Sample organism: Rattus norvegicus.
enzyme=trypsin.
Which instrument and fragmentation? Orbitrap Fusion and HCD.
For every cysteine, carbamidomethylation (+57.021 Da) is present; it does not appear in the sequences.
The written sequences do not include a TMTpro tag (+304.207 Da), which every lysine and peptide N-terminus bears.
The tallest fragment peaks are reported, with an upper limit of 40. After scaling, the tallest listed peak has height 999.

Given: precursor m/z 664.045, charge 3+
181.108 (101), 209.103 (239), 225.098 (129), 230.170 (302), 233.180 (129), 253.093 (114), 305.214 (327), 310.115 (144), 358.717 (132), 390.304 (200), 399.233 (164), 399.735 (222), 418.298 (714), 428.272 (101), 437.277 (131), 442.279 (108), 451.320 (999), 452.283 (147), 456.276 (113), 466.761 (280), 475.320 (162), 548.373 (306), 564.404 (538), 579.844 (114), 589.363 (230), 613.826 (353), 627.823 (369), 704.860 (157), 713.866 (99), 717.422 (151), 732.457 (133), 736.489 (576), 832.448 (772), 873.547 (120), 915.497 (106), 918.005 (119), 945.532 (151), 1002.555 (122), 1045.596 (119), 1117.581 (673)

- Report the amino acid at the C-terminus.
  Lysine, i.e. K.

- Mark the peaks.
  m/z 181.108: internal HA-CO
m/z 209.103: internal HA
m/z 225.098: internal DH-CO
m/z 253.093: internal DH
m/z 305.214: cleaved tag
m/z 310.115: internal GDH
m/z 390.304: a1
m/z 418.298: b1
m/z 428.272: y5-H2O^2+
m/z 437.277: y5^2+
m/z 451.320: y1
m/z 475.320: b2
m/z 564.404: y2
m/z 579.844: y8^2+
m/z 589.363: b3
m/z 627.823: b9^2+
m/z 704.860: b11-H2O^2+
m/z 713.866: b11^2+
m/z 717.422: b4
m/z 736.489: y4
m/z 832.448: b5
m/z 873.547: y5
m/z 945.532: b6
m/z 1002.555: b7
m/z 1045.596: y7
m/z 1117.581: b8

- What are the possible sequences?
  - LGNQDLGDHATLK (99%)

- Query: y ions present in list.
  y1, y2, y4, y5, y7 and y8.

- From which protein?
  Serpin family F member 2 (Serpinf2, A0A8I6AQI7), residues 122 to 134; the same sequence is also encoded elsewhere (other genes: 1).

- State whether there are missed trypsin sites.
  No, none.